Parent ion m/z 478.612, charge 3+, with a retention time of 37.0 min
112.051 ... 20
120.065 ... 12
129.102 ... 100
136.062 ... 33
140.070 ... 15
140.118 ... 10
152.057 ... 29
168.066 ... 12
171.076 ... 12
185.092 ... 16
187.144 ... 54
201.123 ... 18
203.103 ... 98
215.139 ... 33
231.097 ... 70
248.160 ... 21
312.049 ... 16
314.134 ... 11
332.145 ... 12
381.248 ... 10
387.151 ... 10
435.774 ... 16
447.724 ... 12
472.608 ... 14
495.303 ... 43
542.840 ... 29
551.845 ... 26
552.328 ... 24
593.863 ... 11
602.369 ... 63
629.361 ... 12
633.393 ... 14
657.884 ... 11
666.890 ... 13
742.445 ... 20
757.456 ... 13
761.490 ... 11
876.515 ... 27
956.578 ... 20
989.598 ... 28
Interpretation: TETIIDKSKAVKT
Chance of being right: 99%
Modified residues: none
Formula: C62H112N16O22
Calculated mass: 1432.8137 Da
Explained intensity: 61%
Cleavages seen: 9 of 12
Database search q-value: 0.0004
Species: Homo sapiens
Neutral mass: 1432.814 Da
Assigned peaks: 120.065 y(1), 248.160 y(2), 633.393 y(6), 761.490 y(7), 381.248 y(7) 2+, 876.515 y(8), 989.598 y(9), 495.303 y(9) 2+, 551.845 y(10) 2+, 602.369 y(11) 2+, 666.890 y(12) 2+, 231.097 b(2), 332.145 b(3), 657.884 b(12) 2+, 201.123 y(4)-NH3 2+, 542.840 y(10)-H2O 2+, 314.134 b(3)-H2O, 203.103 a(2), 472.608 prec-H2O 3+, 187.144 internal TI-CO, 215.139 internal TI

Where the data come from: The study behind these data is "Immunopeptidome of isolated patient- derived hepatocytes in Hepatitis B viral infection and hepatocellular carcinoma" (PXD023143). Origin (species): Homo sapiens. Sample conditions: extract: HLA-I bound peptides (immunoprecipitation). Proteolytic digestion was not part of the sample preparation. Setup: Orbitrap Fusion Lumos, HCD.